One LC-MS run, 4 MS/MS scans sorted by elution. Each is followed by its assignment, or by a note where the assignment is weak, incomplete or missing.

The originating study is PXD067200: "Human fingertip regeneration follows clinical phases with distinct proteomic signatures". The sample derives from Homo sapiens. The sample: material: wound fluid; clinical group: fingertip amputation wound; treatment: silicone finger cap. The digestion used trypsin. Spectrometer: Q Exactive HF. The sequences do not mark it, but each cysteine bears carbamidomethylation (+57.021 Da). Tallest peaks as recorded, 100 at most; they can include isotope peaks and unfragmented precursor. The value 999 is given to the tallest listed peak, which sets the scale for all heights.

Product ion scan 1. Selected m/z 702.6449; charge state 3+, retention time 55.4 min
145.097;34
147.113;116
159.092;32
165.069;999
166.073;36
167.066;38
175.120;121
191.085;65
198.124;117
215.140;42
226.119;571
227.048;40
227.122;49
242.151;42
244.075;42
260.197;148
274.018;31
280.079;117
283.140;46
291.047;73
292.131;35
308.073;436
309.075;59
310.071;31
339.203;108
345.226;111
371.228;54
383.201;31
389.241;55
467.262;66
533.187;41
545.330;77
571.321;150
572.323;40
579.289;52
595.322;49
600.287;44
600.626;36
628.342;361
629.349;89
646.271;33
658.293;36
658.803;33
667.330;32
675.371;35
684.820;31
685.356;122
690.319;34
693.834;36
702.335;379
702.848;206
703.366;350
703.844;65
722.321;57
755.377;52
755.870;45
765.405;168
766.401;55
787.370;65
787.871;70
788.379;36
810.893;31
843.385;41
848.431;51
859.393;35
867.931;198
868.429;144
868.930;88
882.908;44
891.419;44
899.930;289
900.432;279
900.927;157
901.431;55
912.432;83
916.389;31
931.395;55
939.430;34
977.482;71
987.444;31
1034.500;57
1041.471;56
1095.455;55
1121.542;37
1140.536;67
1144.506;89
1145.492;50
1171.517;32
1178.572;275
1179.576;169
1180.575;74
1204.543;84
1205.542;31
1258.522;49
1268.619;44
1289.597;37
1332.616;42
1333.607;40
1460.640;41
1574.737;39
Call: M[Oxidation]CPQLQQYEM[Oxidation]HGPEGLR
Assignment confidence: 0.99
Protein's organism: Homo sapiens; Observed mass: 2104.913 Da; Order not fixed by the main ion series: M1-C2, P3-Q4, P13-E14, G15-L16
Assigned peaks: 175.120 [y1], 345.226 [y3], 571.321 [y5], 628.342 [y6], 765.405 [y7], 383.201 [y7(2+)], 912.432 [y8], 1041.471 [y9], 1204.543 [y10], 1332.616 [y11], 1460.640 [y12], 787.370 [y13(2+)], 899.930 [y15(2+)], 600.287 [y15(3+)], 308.073 [b2], 533.187 [b4], 646.271 [b5], 848.431 [y8-CH4SO], 977.482 [y9-CH4SO], 1140.536 [y10-CH4SO], 658.293 [y11-NH3(2+)], 722.321 [y12-NH3(2+)], 755.377 [y13-CH4SO(2+)], 867.931 [y15-CH4SO(2+)], 891.419 [y15-NH3(2+)], 244.075 [b2-CH4SO], 280.079 [a2], 339.203 [internal-PQL], 467.262 [internal-PQLQ], 595.322 [internal-PQLQQ], 309.075 [b2 isotope], 572.323 [y5 isotope], 600.626 [y15(3+) isotope], 629.349 [y6 isotope], 766.401 [y7 isotope], 787.871 [y13(2+) isotope], 788.379 [y13(2+) 2nd isotope], 868.429 [y15-CH4SO(2+) isotope], 868.930 [y15-CH4SO(2+) 2nd isotope], 900.432 [y15(2+) isotope], 900.927 [y15(2+) 2nd isotope], 901.431 [y15(2+) 3rd isotope], 1205.542 [y10 isotope]

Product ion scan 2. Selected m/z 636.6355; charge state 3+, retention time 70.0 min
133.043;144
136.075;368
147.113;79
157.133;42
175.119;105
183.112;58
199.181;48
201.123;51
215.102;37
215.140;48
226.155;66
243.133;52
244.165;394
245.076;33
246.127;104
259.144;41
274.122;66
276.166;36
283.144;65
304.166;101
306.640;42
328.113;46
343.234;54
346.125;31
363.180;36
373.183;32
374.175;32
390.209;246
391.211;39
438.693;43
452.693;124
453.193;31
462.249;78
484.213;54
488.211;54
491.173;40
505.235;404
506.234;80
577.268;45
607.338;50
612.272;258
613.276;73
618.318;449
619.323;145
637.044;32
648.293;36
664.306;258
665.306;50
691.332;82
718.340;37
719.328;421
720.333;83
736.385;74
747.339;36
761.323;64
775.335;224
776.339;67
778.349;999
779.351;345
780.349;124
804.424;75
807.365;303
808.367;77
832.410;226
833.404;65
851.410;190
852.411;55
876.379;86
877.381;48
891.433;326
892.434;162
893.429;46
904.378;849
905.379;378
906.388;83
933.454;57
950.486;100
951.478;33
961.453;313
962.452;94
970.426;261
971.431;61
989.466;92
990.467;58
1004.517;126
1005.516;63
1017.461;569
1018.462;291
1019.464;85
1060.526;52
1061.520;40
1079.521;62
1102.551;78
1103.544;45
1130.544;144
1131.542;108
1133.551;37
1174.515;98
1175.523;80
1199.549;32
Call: [Acetyl]-AASSSEISEMKGVEESPK
Assignment confidence: 0.90
Protein's organism: Homo sapiens; Observed mass: 1906.885 Da; Order not fixed by the main ion series: A1-S8, M10-K11, G12-S16
Assigned peaks: 147.113 [y1], 244.165 [y2], 373.183 [y7(2+)], 1004.517 [y9], 1133.551 [y10], 775.335 [b8], 904.378 [b9], 226.155 [y2-H2O], 776.339 [b8 isotope], 905.379 [b9 isotope], 906.388 [b9 2nd isotope], 1005.516 [y9 isotope]

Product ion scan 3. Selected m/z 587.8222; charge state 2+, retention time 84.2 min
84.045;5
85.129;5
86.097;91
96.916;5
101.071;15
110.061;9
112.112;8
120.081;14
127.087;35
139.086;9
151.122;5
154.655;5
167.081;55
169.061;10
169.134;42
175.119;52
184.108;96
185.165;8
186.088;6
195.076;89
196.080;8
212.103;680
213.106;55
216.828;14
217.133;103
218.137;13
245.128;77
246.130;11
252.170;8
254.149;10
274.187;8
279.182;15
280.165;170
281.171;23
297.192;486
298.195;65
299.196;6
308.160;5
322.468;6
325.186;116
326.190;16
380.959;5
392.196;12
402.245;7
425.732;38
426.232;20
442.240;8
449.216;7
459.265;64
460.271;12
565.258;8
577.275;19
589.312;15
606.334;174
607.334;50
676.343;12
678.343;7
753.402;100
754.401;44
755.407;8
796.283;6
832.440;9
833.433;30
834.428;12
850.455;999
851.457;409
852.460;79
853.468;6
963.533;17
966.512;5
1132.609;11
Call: GGPLRDYQIR
Assignment confidence: 0.70
Observed mass: 1173.630 Da
Assigned peaks: 175.119 [y1], 850.455 [y6], 425.732 [y6(2+)], 963.533 [y7], 212.103 [b3], 325.186 [b4], 676.343 [y5-H2O], 832.440 [y6-H2O], 833.433 [y6-NH3], 184.108 [a3], 297.192 [a4], 84.045 [immonium Q-NH3], 86.097 [immonium L/I], 101.071 [immonium Q], 213.106 [b3 isotope], 298.195 [a4 isotope], 299.196 [a4 2nd isotope], 326.190 [b4 isotope], 426.232 [y6(2+) isotope], 851.457 [y6 isotope], 852.460 [y6 2nd isotope], 853.468 [y6 3rd isotope]

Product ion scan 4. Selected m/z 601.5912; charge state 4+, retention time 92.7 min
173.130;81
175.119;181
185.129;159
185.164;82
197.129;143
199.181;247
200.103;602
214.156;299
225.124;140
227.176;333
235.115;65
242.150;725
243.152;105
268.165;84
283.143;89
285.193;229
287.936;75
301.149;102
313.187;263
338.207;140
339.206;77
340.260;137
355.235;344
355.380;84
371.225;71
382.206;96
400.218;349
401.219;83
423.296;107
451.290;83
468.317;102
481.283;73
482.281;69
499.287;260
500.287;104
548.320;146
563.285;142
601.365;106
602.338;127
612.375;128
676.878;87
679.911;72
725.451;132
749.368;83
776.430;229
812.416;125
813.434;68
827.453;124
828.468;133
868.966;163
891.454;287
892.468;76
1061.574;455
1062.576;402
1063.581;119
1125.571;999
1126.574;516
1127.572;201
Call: AGALQLLLVGDKVPHDLDM[Oxidation]LLR
Assignment confidence: 0.90
Protein's organism: Homo sapiens; Observed mass: 2402.336 Da; Order not fixed by the main ion series: A1-A3, Q5-L7, V9-D11, K12-V13, P14-H15, L17-D18, M19-L21
Assigned peaks: 175.119 [y1], 548.320 [y4], 776.430 [y6], 891.454 [y7], 1125.571 [y9], 563.285 [y9(2+)], 676.878 [y11(2+)], 812.416 [y14(2+)], 868.966 [y15(2+)], 200.103 [b3], 313.187 [b4], 827.453 [y7-CH4SO], 1061.574 [y9-CH4SO], 679.911 [b14-NH3(2+)], 285.193 [a4], 242.150 [internal-GAL], 301.149 [internal-GDK], 340.260 [internal-LLL], 355.235 [internal-LQL], 400.218 [internal-VGDK], 468.317 [internal-LQLL], 243.152 [internal-GAL isotope], 401.219 [internal-VGDK isotope], 1062.576 [y9-CH4SO isotope], 1063.581 [y9-CH4SO 2nd isotope], 1126.574 [y9 isotope], 1127.572 [y9 2nd isotope]